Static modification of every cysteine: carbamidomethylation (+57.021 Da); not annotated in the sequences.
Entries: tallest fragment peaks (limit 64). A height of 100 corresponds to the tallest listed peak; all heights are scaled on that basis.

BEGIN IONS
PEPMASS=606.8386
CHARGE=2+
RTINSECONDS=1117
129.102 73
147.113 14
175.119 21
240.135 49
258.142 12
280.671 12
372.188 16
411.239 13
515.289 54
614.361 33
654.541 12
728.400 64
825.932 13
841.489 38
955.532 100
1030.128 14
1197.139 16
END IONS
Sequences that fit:
1. EKNLNVSGPVR | 99%
Mods: none | Precursor error: +0.3 ppm | Bonds covered: 6 of 10 | Neutral mass: 1211.663 Da
Marked peaks:
- y9, 955.532
- y7, 728.400
- y5, 515.289
- b2-H2O, 240.135
- y8, 841.489
- y6, 614.361
- y1, 175.119
- b3, 372.188
- y4-NH3, 411.239
- b2, 258.142

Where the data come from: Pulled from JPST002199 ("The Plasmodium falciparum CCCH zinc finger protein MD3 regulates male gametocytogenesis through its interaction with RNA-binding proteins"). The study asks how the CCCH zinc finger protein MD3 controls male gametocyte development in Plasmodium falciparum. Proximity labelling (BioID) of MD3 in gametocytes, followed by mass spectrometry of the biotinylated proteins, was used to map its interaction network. Sample details: organism: Plasmodium falciparum. The digestion used trypsin. The data were collected using HCD fragmentation.